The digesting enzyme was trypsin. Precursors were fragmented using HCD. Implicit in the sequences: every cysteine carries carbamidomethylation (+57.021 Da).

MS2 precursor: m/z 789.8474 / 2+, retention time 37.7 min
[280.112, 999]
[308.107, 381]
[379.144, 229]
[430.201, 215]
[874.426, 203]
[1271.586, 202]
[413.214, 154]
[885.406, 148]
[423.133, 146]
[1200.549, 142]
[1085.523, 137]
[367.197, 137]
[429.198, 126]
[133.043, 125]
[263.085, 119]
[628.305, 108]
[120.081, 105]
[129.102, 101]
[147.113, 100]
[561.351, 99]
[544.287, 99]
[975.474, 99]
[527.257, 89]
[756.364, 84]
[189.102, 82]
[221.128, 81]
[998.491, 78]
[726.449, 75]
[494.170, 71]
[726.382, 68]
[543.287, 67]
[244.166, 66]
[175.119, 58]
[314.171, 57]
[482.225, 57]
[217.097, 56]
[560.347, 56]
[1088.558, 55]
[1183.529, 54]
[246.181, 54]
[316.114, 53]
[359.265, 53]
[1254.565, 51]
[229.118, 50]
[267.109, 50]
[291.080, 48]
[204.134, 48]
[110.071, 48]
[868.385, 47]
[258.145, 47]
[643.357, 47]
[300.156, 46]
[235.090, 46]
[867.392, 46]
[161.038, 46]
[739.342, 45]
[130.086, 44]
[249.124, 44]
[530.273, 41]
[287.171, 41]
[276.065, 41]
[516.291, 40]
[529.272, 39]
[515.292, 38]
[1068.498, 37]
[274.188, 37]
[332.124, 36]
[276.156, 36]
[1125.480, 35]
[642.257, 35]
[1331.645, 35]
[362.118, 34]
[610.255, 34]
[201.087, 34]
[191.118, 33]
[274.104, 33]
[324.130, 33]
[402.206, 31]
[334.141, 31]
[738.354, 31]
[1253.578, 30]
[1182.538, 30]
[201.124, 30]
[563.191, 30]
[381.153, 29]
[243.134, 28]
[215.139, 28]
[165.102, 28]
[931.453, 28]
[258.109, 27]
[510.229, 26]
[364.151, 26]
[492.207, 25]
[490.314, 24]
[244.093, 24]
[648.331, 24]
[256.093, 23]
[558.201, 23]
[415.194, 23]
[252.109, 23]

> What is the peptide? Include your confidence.
CFADSLEQTNHEK (99%)

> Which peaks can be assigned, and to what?
immonium H at 110.07; immonium F at 120.08; y_1-18 at 129.10; y_1-17 at 130.09; a_1 at 133.04; y_1 at 147.11; int SL at 201.12; int LE-28 at 215.14; int LE at 243.13; int NH at 252.11; int ADS-18 at 256.09; int EQ at 258.11; y_2-18 at 258.15; int HE at 267.11; int ADS at 274.10; y_2 at 276.16; a_2 at 280.11; b_2 at 308.11; int FAD at 334.14; b_3 at 379.14; int NHE at 381.15; y_3 at 413.21; b_4 at 494.17; y_4-17 at 510.23; y_4 at 527.26; b_5-18 at 563.19; y_5 at 628.31; y_6-18 at 738.35; y_6-17 at 739.34; y_6 at 756.36; y_7-18 at 867.39; y_7-17 at 868.39; y_7 at 885.41; y_8 at 998.49; y_9-17 at 1068.50; y_9 at 1085.52; y_10-18 at 1182.54; y_10-17 at 1183.53; y_10 at 1200.55; y_11-18 at 1253.58; y_11-17 at 1254.57; y_11 at 1271.59

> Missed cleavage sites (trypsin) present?
None.

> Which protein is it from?
Reticulon-4 (RTN4, Q9NQC3), residues 424 to 436.